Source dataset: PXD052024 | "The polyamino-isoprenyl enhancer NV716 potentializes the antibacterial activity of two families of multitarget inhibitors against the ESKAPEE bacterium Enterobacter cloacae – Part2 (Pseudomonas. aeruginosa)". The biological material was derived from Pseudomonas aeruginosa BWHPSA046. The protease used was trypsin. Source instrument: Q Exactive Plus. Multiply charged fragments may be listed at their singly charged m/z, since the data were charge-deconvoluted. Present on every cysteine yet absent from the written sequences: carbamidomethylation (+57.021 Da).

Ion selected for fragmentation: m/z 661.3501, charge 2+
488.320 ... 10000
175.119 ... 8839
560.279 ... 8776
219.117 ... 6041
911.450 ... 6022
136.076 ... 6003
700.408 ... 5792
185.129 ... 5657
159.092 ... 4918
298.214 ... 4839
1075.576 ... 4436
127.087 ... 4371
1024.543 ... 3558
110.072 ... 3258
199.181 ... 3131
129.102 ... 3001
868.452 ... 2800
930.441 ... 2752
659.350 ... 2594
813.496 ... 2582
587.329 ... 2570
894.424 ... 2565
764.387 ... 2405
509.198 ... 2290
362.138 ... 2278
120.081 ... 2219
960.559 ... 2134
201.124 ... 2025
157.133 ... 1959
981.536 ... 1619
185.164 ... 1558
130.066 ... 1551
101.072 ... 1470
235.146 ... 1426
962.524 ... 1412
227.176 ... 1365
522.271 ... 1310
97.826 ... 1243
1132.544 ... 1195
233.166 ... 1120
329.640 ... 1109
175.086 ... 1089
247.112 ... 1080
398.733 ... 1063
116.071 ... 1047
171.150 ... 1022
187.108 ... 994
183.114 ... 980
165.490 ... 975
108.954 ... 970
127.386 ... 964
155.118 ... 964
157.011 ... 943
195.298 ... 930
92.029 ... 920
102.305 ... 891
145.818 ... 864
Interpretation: M(+15.99)VDFILNAQVR [very strong, 99%]
Mods: oxidation on M1; Elemental formula: C58H96N16O17S; Calculated monoisotopic mass: 1320.6860 Da; Precursor error: -0.3 ppm; Bond coverage: 6 of 10; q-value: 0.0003; From protein: Large ribosomal subunit protein bL25 (rplY, Q9HVC4); Position in protein: 1-11; Protein's organism: Pseudomonas aeruginosa
Ion assignments: 175.119 (y1), 587.329 (y5), 700.408 (y6), 813.496 (y7), 960.559 (y8), 1075.576 (y9), 247.112 (b2), 362.138 (b3), 509.198 (b4), 398.733 (y7-NH3²⁺), 183.114 (b2-CH4SO), 219.117 (a2), 101.072 (Q immonium), 120.081 (F immonium)